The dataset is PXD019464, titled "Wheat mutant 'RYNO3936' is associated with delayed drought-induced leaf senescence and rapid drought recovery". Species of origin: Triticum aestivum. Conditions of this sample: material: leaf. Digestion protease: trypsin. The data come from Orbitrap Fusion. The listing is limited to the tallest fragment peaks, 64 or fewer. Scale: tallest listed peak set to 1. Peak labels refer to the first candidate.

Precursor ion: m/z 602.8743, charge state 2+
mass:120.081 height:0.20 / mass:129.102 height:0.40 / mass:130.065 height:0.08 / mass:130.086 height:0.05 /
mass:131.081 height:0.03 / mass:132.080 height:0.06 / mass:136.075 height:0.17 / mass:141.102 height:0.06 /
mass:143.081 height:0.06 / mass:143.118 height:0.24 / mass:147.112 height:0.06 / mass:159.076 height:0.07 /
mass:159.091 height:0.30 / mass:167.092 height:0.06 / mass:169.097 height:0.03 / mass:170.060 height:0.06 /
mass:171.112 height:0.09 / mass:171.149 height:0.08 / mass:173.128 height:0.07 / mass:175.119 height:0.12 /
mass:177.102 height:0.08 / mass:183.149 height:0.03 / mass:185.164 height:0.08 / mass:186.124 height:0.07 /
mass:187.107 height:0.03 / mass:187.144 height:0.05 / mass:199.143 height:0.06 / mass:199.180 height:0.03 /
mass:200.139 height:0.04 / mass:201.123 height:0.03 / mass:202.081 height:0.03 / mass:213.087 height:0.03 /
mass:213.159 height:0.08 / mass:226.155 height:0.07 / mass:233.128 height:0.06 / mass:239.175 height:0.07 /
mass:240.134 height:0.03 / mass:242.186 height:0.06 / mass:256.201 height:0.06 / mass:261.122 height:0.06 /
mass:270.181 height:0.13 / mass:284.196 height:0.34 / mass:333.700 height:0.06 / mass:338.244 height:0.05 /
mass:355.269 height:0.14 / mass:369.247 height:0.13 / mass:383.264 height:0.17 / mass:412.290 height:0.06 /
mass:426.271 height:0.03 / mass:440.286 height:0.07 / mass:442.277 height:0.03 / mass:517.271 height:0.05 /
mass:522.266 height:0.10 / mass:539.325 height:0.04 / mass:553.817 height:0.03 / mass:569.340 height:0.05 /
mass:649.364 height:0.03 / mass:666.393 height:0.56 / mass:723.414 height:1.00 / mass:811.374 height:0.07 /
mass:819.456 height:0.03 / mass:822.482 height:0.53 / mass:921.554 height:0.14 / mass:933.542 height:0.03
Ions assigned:
y1+ +R: 175.12
y5+: 569.34
y6+ +P: 666.39
y6++: 333.70
y7+ +G: 723.41
y8+ +V: 822.48
y9+ +V: 921.55
b2+ +LG: 171.11
b3+ +I: 284.20
b4+ +V: 383.26
y6-NH3+: 649.36
a2+: 143.12
a3+: 256.20
a4+: 355.27
internal VV-CO: 171.15
internal SL-CO: 173.13
internal IV-CO: 185.16
internal VV: 199.14
internal SL: 201.12
internal IV: 213.16
internal GIV: 270.18
internal GIVV: 369.25
Candidate peptides:
#1 LGIVVGPPPSLR [99%]
Chemical formula: C56H97N15O14; Theoretical neutral mass: 1203.7339 Da; Precursor error: +0.1 ppm; Intensity explained: 58%; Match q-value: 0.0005; Precursor neutral mass: 1203.734 Da; Residues the ladder does not order: L1-G2, P8-L11